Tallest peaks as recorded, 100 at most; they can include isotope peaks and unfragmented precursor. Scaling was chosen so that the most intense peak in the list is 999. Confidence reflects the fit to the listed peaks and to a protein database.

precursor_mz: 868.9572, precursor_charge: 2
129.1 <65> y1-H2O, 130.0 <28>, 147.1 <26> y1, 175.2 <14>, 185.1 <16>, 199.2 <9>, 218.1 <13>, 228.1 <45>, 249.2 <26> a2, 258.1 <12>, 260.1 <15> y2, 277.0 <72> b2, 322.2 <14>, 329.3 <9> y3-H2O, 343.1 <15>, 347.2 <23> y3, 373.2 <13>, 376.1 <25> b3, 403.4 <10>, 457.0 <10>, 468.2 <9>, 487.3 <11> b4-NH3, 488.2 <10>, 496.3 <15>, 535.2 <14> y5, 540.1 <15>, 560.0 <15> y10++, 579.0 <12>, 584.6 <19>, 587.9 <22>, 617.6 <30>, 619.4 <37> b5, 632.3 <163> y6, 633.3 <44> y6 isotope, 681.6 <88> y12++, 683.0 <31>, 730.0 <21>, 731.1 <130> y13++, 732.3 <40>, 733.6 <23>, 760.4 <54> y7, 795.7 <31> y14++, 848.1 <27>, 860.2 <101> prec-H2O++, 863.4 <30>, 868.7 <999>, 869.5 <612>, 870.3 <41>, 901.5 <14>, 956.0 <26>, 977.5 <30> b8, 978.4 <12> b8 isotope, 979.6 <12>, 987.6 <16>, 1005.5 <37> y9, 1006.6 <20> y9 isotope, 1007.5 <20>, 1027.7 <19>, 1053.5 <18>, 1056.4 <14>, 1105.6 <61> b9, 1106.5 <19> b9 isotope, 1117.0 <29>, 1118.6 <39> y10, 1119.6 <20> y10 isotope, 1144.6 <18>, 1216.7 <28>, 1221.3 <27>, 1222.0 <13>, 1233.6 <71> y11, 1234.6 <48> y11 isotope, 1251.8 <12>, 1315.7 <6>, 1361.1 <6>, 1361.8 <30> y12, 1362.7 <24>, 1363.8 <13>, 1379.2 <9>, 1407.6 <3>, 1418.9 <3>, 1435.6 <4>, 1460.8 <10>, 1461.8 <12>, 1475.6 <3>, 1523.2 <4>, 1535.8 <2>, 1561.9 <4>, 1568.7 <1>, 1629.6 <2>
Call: FEVKDLNMKPGMSLK
ID confidence: secure, 99%
Lower-ranked matches: none in contention
Modifications: none
Chemical formula: C77H129N19O22S2
Monoisotopic mass: 1735.9001 Da
Share of listed intensity explained: 35%
Cleavages seen: 12 of 14
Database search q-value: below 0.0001
Species: Mus musculus
Neutral mass: 1735.900 Da

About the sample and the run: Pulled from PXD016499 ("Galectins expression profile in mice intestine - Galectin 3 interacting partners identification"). This one is from Mus musculus. The sample: strain: C57BL/6; material: jejunum enterocytes. Protease used: trypsin. MS2 fragmentation method: HCD. MS2 resolution: low (0.5 m/z tolerance).